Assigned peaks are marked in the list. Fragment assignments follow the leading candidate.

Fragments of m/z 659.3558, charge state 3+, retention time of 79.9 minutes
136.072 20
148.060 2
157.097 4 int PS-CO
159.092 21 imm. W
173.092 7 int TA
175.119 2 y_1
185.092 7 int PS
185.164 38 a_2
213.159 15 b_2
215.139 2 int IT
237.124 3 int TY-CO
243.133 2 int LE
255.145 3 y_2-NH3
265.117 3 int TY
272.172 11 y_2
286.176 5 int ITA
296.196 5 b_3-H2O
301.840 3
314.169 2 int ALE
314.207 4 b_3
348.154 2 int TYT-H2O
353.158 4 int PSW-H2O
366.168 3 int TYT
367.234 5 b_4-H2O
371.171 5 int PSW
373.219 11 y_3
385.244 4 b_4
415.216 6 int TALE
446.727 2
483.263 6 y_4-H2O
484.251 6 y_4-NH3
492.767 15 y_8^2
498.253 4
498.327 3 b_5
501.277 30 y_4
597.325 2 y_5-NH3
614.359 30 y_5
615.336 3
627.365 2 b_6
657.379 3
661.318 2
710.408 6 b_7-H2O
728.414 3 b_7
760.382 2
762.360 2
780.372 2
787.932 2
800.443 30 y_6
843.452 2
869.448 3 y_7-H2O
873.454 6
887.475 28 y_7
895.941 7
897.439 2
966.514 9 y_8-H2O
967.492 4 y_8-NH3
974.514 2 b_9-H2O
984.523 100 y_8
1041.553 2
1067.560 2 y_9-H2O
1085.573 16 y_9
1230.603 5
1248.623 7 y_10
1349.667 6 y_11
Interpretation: VITALETYTPSWLQTPR
How sure: secure
Monoisotopic mass: 1975.0415 Da
Error: +2.1 ppm
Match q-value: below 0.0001
Residues whose order the peaks leave open: V1-I2

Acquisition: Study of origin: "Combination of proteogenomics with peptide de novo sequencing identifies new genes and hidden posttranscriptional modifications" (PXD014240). The sample analysed here came from Sordaria macrospora. Conditions of this sample: strain: R19027 (wild type); genotype: wild type; genome: PRJNA391581; material: mycelium; time: 7 days; medium: BMM liquid medium; method: trypsin digestion, pH 8. Protein digestion was performed with trypsin.